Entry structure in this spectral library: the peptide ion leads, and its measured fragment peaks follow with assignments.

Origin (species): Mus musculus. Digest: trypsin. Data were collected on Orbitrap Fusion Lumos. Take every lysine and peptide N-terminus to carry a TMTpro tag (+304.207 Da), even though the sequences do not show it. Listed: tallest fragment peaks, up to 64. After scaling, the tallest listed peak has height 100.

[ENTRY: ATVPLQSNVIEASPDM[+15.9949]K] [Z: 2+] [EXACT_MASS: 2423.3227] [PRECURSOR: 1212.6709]
mz=230.170, rel_int=18 | mz=276.215, rel_int=4 | mz=305.214, rel_int=22, annotation=whole tag | mz=339.203, rel_int=13, annotation=int PLQ | mz=346.730, rel_int=4 | mz=348.257, rel_int=18, annotation=a1 | mz=376.251, rel_int=51, annotation=b1 | mz=376.288, rel_int=7 |
mz=388.286, rel_int=5 | mz=404.283, rel_int=10 | mz=429.207, rel_int=4, annotation=int QSNV | mz=433.273, rel_int=12 | mz=449.304, rel_int=6, annotation=a2 | mz=451.320, rel_int=19, annotation=y1 | mz=459.288, rel_int=11, annotation=b2-H2O | mz=477.298, rel_int=93, annotation=b2 |
mz=496.752, rel_int=4 | mz=504.346, rel_int=5 | mz=505.238, rel_int=4 | mz=523.250, rel_int=5 | mz=532.341, rel_int=11 | mz=534.357, rel_int=34, annotation=y2-CH4SO | mz=536.971, rel_int=4 | mz=540.275, rel_int=6, annotation=int PLQSN |
mz=548.372, rel_int=40, annotation=a3 | mz=558.357, rel_int=26, annotation=b3-H2O | mz=576.367, rel_int=100, annotation=b3 | mz=598.356, rel_int=11, annotation=y2 | mz=622.322, rel_int=6 | mz=639.345, rel_int=12, annotation=int PLQSNV | mz=649.384, rel_int=4, annotation=y3-CH4SO | mz=718.406, rel_int=4 |
mz=735.397, rel_int=4 | mz=746.436, rel_int=54, annotation=y4-CH4SO | mz=752.430, rel_int=5 | mz=786.502, rel_int=11, annotation=b5 | mz=803.534, rel_int=4 | mz=810.434, rel_int=26, annotation=y4 | mz=833.468, rel_int=28, annotation=y5-CH4SO | mz=897.466, rel_int=12, annotation=y5 |
mz=904.502, rel_int=18, annotation=y6-CH4SO | mz=914.560, rel_int=8, annotation=b6 | mz=952.504, rel_int=6 | mz=968.501, rel_int=10, annotation=y6 | mz=1001.586, rel_int=4, annotation=b7 | mz=1016.543, rel_int=6 | mz=1033.545, rel_int=14, annotation=y7-CH4SO | mz=1076.641, rel_int=10 |
mz=1097.550, rel_int=8, annotation=y7 | mz=1115.635, rel_int=14, annotation=b8 | mz=1146.636, rel_int=10, annotation=y8-CH4SO | mz=1210.632, rel_int=8, annotation=y8 | mz=1214.709, rel_int=11, annotation=b9 | mz=1245.697, rel_int=4, annotation=y9-CH4SO | mz=1328.792, rel_int=7 | mz=1359.741, rel_int=5, annotation=y10-CH4SO |
mz=1456.809, rel_int=4 | mz=1457.836, rel_int=9 | mz=1575.827, rel_int=7 | mz=1615.891, rel_int=4 | mz=1652.148, rel_int=4 | mz=1785.972, rel_int=11 | mz=1849.983, rel_int=5 | mz=2361.315, rel_int=23
//
Posterior probability: 0.99

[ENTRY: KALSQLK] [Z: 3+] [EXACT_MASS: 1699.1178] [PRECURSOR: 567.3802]
mz=110.071, rel_int=16 | mz=136.076, rel_int=7 | mz=173.150, rel_int=4 | mz=175.119, rel_int=13 | mz=230.170, rel_int=43 | mz=232.177, rel_int=5 | mz=288.203, rel_int=4 | mz=305.215, rel_int=19, annotation=whole tag |
mz=323.226, rel_int=9 | mz=369.263, rel_int=19, annotation=b1²⁺ | mz=388.289, rel_int=12 | mz=390.785, rel_int=4 | mz=404.282, rel_int=4 | mz=451.322, rel_int=40, annotation=y1 | mz=533.326, rel_int=10 | mz=539.331, rel_int=8 |
mz=564.406, rel_int=24, annotation=y2 | mz=576.382, rel_int=4 | mz=603.331, rel_int=4 | mz=670.386, rel_int=5 | mz=683.320, rel_int=4 | mz=692.465, rel_int=9, annotation=y3 | mz=709.523, rel_int=6, annotation=a1 | mz=723.453, rel_int=5 |
mz=727.409, rel_int=6 | mz=737.520, rel_int=10, annotation=b1 | mz=770.001, rel_int=47 | mz=779.498, rel_int=34, annotation=y4 | mz=796.431, rel_int=6 | mz=808.556, rel_int=24, annotation=b2 | mz=814.441, rel_int=9 | mz=846.384, rel_int=5 |
mz=892.583, rel_int=16, annotation=y5 | mz=893.646, rel_int=9, annotation=a3 | mz=921.641, rel_int=27, annotation=b3 | mz=963.620, rel_int=23, annotation=y6 | mz=972.445, rel_int=8 | mz=973.567, rel_int=9 | mz=1008.674, rel_int=16, annotation=b4 | mz=1089.683, rel_int=7 |
mz=1092.685, rel_int=3 | mz=1108.737, rel_int=8, annotation=a5 | mz=1118.719, rel_int=7, annotation=b5-H2O | mz=1133.580, rel_int=39 | mz=1134.703, rel_int=11 | mz=1136.733, rel_int=32, annotation=b5 | mz=1221.819, rel_int=9, annotation=a6 | mz=1249.816, rel_int=20, annotation=b6 |
mz=1267.828, rel_int=4 | mz=1306.817, rel_int=4 | mz=1313.841, rel_int=5 | mz=1369.866, rel_int=4 | mz=1377.860, rel_int=20 | mz=1379.859, rel_int=34 | mz=1385.880, rel_int=36 | mz=1389.895, rel_int=53 |
mz=1395.921, rel_int=11 | mz=1413.875, rel_int=4 | mz=1415.882, rel_int=4 | mz=1417.889, rel_int=5 | mz=1467.955, rel_int=7 | mz=1470.969, rel_int=22 | mz=1521.981, rel_int=10 | mz=1539.997, rel_int=100
//
Posterior probability: 0.99

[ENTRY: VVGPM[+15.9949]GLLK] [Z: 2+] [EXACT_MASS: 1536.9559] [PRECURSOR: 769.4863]
mz=110.071, rel_int=11 | mz=230.170, rel_int=49 | mz=232.177, rel_int=14 | mz=305.215, rel_int=54, annotation=whole tag | mz=319.194, rel_int=7 | mz=321.209, rel_int=7 | mz=323.226, rel_int=15 | mz=332.226, rel_int=59 |
mz=371.193, rel_int=9 | mz=376.289, rel_int=40, annotation=a1 | mz=384.221, rel_int=7 | mz=388.289, rel_int=13 | mz=390.305, rel_int=17 | mz=404.283, rel_int=81, annotation=b1 | mz=412.216, rel_int=7 | mz=418.299, rel_int=36 |
mz=450.317, rel_int=7 | mz=451.321, rel_int=98, annotation=y1 | mz=455.295, rel_int=8 | mz=475.357, rel_int=14, annotation=a2 | mz=489.336, rel_int=12 | mz=503.352, rel_int=51, annotation=b2 | mz=519.347, rel_int=7 | mz=550.390, rel_int=19 |
mz=560.373, rel_int=21, annotation=b3 | mz=564.406, rel_int=19, annotation=y2 | mz=618.379, rel_int=23 | mz=632.431, rel_int=11 | mz=643.372, rel_int=10 | mz=650.414, rel_int=15 | mz=663.473, rel_int=7 | mz=677.491, rel_int=7, annotation=y3 |
mz=679.432, rel_int=12 | mz=731.463, rel_int=10 | mz=734.510, rel_int=16, annotation=y4 | mz=747.459, rel_int=9 | mz=792.514, rel_int=12 | mz=808.475, rel_int=15 | mz=860.506, rel_int=18 | mz=886.573, rel_int=8 |
mz=907.541, rel_int=12 | mz=910.571, rel_int=17, annotation=b7-CH4SO | mz=914.600, rel_int=24, annotation=y6-CH4SO | mz=921.559, rel_int=11 | mz=971.621, rel_int=37, annotation=y7-CH4SO | mz=974.561, rel_int=7, annotation=b7 | mz=988.562, rel_int=7 | mz=989.551, rel_int=26 |
mz=1023.653, rel_int=9, annotation=b8-CH4SO | mz=1035.622, rel_int=16, annotation=y7 | mz=1070.693, rel_int=23, annotation=y8-CH4SO | mz=1088.620, rel_int=25 | mz=1120.657, rel_int=7 | mz=1121.639, rel_int=14 | mz=1134.690, rel_int=9, annotation=y8 | mz=1234.726, rel_int=9 |
mz=1244.801, rel_int=8 | mz=1309.791, rel_int=7 | mz=1312.829, rel_int=17 | mz=1365.796, rel_int=7 | mz=1376.818, rel_int=7 | mz=1377.813, rel_int=29 | mz=1380.816, rel_int=26 | mz=1473.967, rel_int=100
//
Posterior probability: 0.99

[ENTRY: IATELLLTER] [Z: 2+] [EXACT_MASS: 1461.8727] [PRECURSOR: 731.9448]
mz=110.071, rel_int=14 | mz=120.081, rel_int=13 | mz=136.075, rel_int=40 | mz=143.117, rel_int=7 | mz=166.018, rel_int=12 | mz=174.054, rel_int=8 | mz=175.118, rel_int=44, annotation=y1 | mz=178.299, rel_int=12 |
mz=183.149, rel_int=13 | mz=230.169, rel_int=39 | mz=231.097, rel_int=7 | mz=233.180, rel_int=10 | mz=245.129, rel_int=8 | mz=305.214, rel_int=50, annotation=whole tag | mz=323.226, rel_int=12 | mz=376.286, rel_int=9 |
mz=388.182, rel_int=8, annotation=y3-NH3 | mz=388.287, rel_int=13 | mz=390.302, rel_int=23, annotation=a1 | mz=400.229, rel_int=11 | mz=404.282, rel_int=24 | mz=414.089, rel_int=17 | mz=418.298, rel_int=37, annotation=b1 | mz=420.239, rel_int=7 |
mz=434.256, rel_int=9 | mz=451.319, rel_int=51 | mz=489.335, rel_int=17, annotation=b2 | mz=518.292, rel_int=9, annotation=y4 | mz=549.286, rel_int=7 | mz=565.175, rel_int=7 | mz=635.382, rel_int=9 | mz=641.389, rel_int=8 |
mz=649.349, rel_int=7 | mz=662.371, rel_int=15 | mz=709.935, rel_int=8 | mz=719.424, rel_int=41, annotation=b4 | mz=724.435, rel_int=8 | mz=742.439, rel_int=8 | mz=744.457, rel_int=20, annotation=y6 | mz=749.399, rel_int=8 |
mz=823.459, rel_int=12 | mz=832.505, rel_int=33, annotation=b5 | mz=845.544, rel_int=11 | mz=849.456, rel_int=14 | mz=873.503, rel_int=10, annotation=y7 | mz=900.614, rel_int=7 | mz=945.590, rel_int=35, annotation=b6 | mz=1003.559, rel_int=8 |
mz=1045.584, rel_int=51, annotation=y9 | mz=1058.669, rel_int=7, annotation=b7 | mz=1158.664, rel_int=9 | mz=1195.866, rel_int=7 | mz=1230.698, rel_int=8 | mz=1233.704, rel_int=10 | mz=1240.595, rel_int=11 | mz=1258.709, rel_int=7 |
mz=1284.708, rel_int=8 | mz=1288.743, rel_int=8 | mz=1289.737, rel_int=16 | mz=1301.735, rel_int=43 | mz=1302.739, rel_int=100 | mz=1305.748, rel_int=84 | mz=1332.740, rel_int=9 | mz=1336.754, rel_int=13
//
Posterior probability: 0.99